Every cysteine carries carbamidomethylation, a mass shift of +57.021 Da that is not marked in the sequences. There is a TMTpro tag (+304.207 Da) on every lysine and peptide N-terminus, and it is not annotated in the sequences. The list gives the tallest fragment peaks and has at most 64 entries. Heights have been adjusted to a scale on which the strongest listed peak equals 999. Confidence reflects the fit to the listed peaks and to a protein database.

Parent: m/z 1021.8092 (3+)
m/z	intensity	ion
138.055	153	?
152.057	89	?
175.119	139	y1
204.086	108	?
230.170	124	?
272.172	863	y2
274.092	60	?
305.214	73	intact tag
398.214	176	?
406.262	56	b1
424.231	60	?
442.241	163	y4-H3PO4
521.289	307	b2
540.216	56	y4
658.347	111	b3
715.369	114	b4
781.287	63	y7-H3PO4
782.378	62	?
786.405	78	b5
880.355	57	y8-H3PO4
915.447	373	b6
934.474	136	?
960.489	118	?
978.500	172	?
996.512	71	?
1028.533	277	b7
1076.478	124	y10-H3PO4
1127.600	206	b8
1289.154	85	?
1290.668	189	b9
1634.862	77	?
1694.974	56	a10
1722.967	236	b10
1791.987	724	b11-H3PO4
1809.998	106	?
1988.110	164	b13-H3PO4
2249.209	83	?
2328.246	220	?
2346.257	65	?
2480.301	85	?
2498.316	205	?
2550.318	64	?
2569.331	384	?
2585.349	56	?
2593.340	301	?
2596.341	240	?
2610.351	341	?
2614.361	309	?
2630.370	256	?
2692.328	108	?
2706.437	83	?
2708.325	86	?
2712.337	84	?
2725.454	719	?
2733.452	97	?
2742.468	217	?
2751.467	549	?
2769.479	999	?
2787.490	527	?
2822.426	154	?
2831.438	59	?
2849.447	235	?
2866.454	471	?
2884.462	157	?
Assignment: TDHGAEIVYKS[Phospho]PVVS[Phospho]GDTS[Phospho]PR [0.95]
Modified residues: phosphorylation on S11, phosphorylation on S15 and phosphorylation on S19 | Formula: C111[13C]14H204N29[15N]4O49P3 | Monoisotopic mass: 3062.4050 Da | Precursor error: +0.3 ppm | Matched intensity: 34% | Neutral mass: 3062.406 Da

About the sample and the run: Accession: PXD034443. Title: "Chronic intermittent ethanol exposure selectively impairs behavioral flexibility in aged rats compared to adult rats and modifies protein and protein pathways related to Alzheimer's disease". The biological material was derived from Rattus norvegicus. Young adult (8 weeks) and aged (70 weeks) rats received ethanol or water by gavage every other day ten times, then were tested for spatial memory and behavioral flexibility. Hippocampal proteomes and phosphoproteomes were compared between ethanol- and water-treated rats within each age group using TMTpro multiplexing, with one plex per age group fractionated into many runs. The sample: material: hippocampus; time: young adult (8 weeks old at start); extract: phosphopeptide enrichment; tmt mix: ethanol gavage and water gavage rats; fraction: 10. Enzyme: trypsin. What were the spectra measured on? Q Exactive HF.